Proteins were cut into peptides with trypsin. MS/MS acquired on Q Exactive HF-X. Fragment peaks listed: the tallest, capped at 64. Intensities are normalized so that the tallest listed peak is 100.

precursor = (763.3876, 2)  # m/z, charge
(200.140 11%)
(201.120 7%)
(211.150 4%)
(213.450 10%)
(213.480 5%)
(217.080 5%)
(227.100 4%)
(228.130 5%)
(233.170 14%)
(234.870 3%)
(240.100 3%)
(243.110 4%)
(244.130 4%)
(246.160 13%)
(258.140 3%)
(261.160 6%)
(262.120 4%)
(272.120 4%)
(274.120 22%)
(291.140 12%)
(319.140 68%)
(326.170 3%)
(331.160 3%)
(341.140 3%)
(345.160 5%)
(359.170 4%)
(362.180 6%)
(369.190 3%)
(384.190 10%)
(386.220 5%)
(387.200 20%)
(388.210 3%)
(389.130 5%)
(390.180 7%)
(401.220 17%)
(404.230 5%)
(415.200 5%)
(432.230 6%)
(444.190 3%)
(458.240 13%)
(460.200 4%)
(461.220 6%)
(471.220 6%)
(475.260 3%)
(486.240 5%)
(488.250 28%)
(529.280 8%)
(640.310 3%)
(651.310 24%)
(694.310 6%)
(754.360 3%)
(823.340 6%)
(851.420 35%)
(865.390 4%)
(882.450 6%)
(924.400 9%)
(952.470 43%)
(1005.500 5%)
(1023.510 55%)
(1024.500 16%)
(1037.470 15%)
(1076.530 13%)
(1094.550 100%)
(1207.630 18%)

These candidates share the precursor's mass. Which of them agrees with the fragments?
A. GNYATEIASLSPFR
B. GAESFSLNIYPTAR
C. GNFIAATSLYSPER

The answer is C, GNFIAATSLYSPER. The matched b and y ions number 0 for A, 1 for B and 10 for C.

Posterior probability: 99%
Labelled peaks: internal-AAT (244.130) | internal-FI (261.160) | internal-NF (262.120) | a(3) (291.140) | b(3) (319.140) | internal-AATS (331.160) | y(3)-NH3 (384.190) | y(3) (401.220) | a(4) (404.230) | b(4)-NH3 (415.200) | b(4) (432.230) | y(4)-NH3 (471.220) | b(5)-NH3 (486.240) | y(4) (488.250) | y(5) (651.310) | y(7) (851.420) | y(8) (952.470) | y(9)-H2O (1005.500) | y(9) (1023.510) | y(10)-H2O (1076.530) | y(10) (1094.550) | y(11) (1207.630)